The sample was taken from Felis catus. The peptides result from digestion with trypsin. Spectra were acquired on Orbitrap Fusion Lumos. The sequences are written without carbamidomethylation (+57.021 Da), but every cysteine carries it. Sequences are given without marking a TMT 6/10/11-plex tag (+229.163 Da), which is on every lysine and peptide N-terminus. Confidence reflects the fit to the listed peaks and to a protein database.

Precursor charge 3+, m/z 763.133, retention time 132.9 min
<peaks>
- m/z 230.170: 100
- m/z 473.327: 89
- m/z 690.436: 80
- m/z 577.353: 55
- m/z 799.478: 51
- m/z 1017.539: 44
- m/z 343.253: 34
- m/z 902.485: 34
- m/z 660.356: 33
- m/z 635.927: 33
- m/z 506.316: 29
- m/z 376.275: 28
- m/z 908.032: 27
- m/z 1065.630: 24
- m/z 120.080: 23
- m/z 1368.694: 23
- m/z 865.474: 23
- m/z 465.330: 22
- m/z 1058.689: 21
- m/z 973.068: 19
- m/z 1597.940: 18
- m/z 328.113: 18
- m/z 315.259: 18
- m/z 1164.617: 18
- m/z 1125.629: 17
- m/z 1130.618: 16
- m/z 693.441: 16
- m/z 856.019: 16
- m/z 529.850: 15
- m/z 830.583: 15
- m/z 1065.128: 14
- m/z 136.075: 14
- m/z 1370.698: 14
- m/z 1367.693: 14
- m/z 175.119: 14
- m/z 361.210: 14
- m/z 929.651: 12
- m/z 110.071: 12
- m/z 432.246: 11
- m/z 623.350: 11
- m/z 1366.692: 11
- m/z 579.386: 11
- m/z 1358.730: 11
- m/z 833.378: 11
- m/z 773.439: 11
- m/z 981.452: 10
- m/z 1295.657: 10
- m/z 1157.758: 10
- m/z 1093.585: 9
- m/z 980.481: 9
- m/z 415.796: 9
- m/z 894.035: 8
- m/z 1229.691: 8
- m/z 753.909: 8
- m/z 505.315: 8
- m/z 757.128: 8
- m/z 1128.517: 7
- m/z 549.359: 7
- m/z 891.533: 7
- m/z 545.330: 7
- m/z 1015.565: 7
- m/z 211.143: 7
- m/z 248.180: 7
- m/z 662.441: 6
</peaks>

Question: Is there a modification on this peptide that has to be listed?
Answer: Negative.

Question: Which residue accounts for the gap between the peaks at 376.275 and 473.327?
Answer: The step is 97.052; proline (P) has residue mass 97.053 and matches it.

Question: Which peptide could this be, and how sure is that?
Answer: IYALPDDLVEVKPK
Reliability: very strong, 99%

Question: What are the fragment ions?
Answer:
imm Y: 136.075
int. LP: 211.143
whole tag: 230.170
a1: 315.259
int. PDD: 328.113
b1: 343.253
y1: 376.275
y3²⁺: 415.796
y4²⁺: 465.330
y2: 473.327
b2: 506.316
y5²⁺: 529.850
a3: 549.359
b3: 577.353
y6²⁺: 579.386
y7²⁺: 635.927
a4: 662.441
b4: 690.436
y8²⁺: 693.441
parent-H2O³⁺: 757.128
y10²⁺: 799.478
y3: 830.583
y11²⁺: 856.019
y12²⁺: 891.533
b12²⁺: 908.032
y4: 929.651
y13²⁺: 973.068
b7: 1017.539
y5: 1058.689
b8: 1130.618
y6: 1157.758
b9: 1229.691
b10: 1358.730
y10: 1597.940

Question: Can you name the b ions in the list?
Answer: b1, b2, b3, b4, b7, b8, b9, b10 and b12.

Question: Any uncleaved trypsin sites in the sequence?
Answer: None were missed.

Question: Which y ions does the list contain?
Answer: y1, y2, y3, y4, y5, y6, y7, y8, y10, y11, y12 and y13.